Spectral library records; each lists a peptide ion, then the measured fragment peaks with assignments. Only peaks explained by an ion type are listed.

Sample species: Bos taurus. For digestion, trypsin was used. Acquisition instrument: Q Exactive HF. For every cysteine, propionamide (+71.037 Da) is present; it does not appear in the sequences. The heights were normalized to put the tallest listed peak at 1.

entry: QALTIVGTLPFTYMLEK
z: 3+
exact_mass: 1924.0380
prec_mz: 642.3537
productMz: [136.075, 147.113, 187.144, 200.103, 215.139, 217.134, 245.129, 258.144, 265.118, 276.155, 296.160, 313.189, 328.166, 346.176, 389.238, 396.159, 396.223, 397.207, 414.234, 505.751, 509.237, 509.307, 514.759, 520.279, 527.319, 608.379, 609.361, 626.387, 665.397, 753.362, 766.447, 784.384, 931.459, 1028.511]
rel_int: [0.10, 0.16, 0.09, 0.08, 0.09, 0.32, 0.18, 0.09, 0.07, 0.09, 0.06, 0.11, 0.11, 0.19, 0.13, 0.07, 0.19, 0.11, 0.09, 0.13, 0.11, 0.27, 0.35, 0.17, 0.19, 0.10, 0.08, 0.09, 0.08, 0.10, 0.26, 0.40, 0.35, 1.00]
assignment: ["immonium Y", "y1", "int. LT-CO", "b2", "int. LT", "int. PF-CO", "int. PF", "y2-H2O", "int. TY", "y2", "b3-NH3", "b3", "int. PFT-H2O", "int. PFT", "y3", "int. TYM", "b4-H2O", "b4-NH3", "b4", "y8-H2O++", "int. PFTY", "b5-H2O", "y8++", "y4", "b5", "b6-H2O", "b6-NH3", "b6", "b7-H2O", "int. PFTYML", "b8-H2O", "y6", "y7", "y8"]
Confidence: 0.99

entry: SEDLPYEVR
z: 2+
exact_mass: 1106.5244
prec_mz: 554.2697
productMz: [86.097, 102.056, 175.119, 189.087, 199.071, 201.123, 217.082, 227.066, 229.118, 245.076, 274.187, 314.098, 332.108, 332.174, 390.164, 403.230, 417.196, 427.182, 445.192, 489.234, 566.291, 646.319, 663.344, 776.428, 891.454]
rel_int: [0.07, 0.01, 0.08, 0.37, 0.02, 0.08, 0.43, 0.01, 0.02, 0.04, 0.15, 0.05, 0.87, 0.11, 0.03, 0.02, 0.05, 0.01, 0.02, 0.01, 0.06, 0.03, 1.00, 0.14, 0.23]
assignment: ["immonium L/I", "immonium E", "y1", "a2", "b2-H2O", "int. DL-CO", "b2", "int. ED-H2O", "int. DL", "int. ED", "y2", "b3-H2O", "b3", "y5++", "int. PYE", "y3", "a4", "b4-H2O", "b4", "int. DLPY", "y4", "y5-NH3", "y5", "y6", "y7"]
Confidence: 0.99

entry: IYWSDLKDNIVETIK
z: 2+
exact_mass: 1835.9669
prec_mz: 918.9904
productMz: [129.102, 130.086, 136.075, 147.112, 159.091, 249.160, 260.196, 277.154, 350.147, 361.244, 389.144, 463.233, 490.287, 550.267, 589.353, 647.289, 665.291, 687.873, 771.903, 780.389, 780.910, 816.481, 862.448, 906.487, 909.979, 913.490, 931.513, 1021.486, 1059.598, 1135.533, 1172.701, 1287.705, 1347.690, 1374.756, 1560.815]
rel_int: [0.27, 0.12, 0.42, 0.43, 1.00, 0.76, 0.25, 0.44, 0.12, 0.29, 0.23, 0.19, 0.30, 0.08, 0.23, 0.11, 0.19, 0.30, 0.17, 0.10, 0.70, 0.14, 0.42, 0.09, 0.17, 0.15, 0.43, 0.11, 0.43, 0.11, 0.34, 0.20, 0.10, 0.46, 0.21]
assignment: ["y1-H2O", "y1-NH3", "immonium Y", "y1", "immonium W", "a2", "y2", "b2", "int. YW", "y3", "int. WSD", "b3", "y4", "b4", "y5", "b5-H2O", "b5", "y12++", "y13-H2O++", "b13-H2O++", "y13++", "y7", "y14++", "b7", "parent-H2O++", "y8-H2O", "y8", "b8", "y9", "b9", "y10", "y11", "b11", "y12", "y13"]
Confidence: 0.99

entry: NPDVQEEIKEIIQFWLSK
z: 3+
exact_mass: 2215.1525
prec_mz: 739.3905
productMz: [159.091, 195.077, 212.102, 213.087, 228.133, 234.144, 310.102, 327.128, 347.228, 387.150, 409.170, 533.306, 646.366, 680.375, 701.375, 808.436, 831.952, 887.470, 921.509, 945.520, 1003.027, 1003.527, 1034.596, 1163.649, 1291.735]
rel_int: [0.55, 0.44, 0.60, 0.39, 0.38, 0.71, 0.22, 0.24, 0.41, 0.17, 0.24, 0.41, 0.29, 0.65, 0.59, 0.99, 0.38, 0.59, 1.00, 0.60, 0.34, 0.57, 0.64, 0.64, 0.43]
assignment: ["immonium W", "b2-NH3", "b2", "int. PD", "int. VQ", "y2", "b3-NH3", "b3", "y3", "int. QEE", "b4-NH3", "y4", "y10++", "y5", "y17+++", "y6", "y13++", "y14-NH3++", "y7", "y15++", "y16++", "y16++ 13C", "y8", "y9", "y10"]
Confidence: 0.99